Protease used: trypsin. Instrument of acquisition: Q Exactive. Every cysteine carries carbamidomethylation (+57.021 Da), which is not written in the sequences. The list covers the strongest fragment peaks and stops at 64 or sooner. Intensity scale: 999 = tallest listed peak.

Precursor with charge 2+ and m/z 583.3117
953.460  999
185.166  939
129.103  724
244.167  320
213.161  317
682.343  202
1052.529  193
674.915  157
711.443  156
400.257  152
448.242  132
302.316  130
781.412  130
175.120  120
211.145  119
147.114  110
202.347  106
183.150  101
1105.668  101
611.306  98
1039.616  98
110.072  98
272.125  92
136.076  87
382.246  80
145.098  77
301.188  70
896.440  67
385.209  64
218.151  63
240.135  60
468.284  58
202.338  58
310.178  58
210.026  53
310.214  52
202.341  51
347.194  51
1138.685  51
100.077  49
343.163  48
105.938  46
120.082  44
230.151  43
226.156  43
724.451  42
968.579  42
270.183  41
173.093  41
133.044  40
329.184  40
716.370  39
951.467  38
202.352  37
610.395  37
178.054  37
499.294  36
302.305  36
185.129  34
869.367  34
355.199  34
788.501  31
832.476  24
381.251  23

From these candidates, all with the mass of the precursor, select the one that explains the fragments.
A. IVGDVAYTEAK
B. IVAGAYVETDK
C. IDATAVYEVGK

Pick A, IVGDVAYTEAK. Matched b and y ion counts: 13 for A, 4 for B and 2 for C.

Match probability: 99%
Marked peaks:
129.10 → y1-H2O
136.08 → imm. Y
147.11 → y1
185.17 → a2
213.16 → b2
218.15 → y2
270.18 → b3
272.13 → internal-VGD
329.18 → y3-H2O
343.16 → internal-GDVA
347.19 → y3
385.21 → b4
448.24 → y4
611.31 → y5
682.34 → y6
781.41 → y7
896.44 → y8
953.46 → y9
1052.53 → y10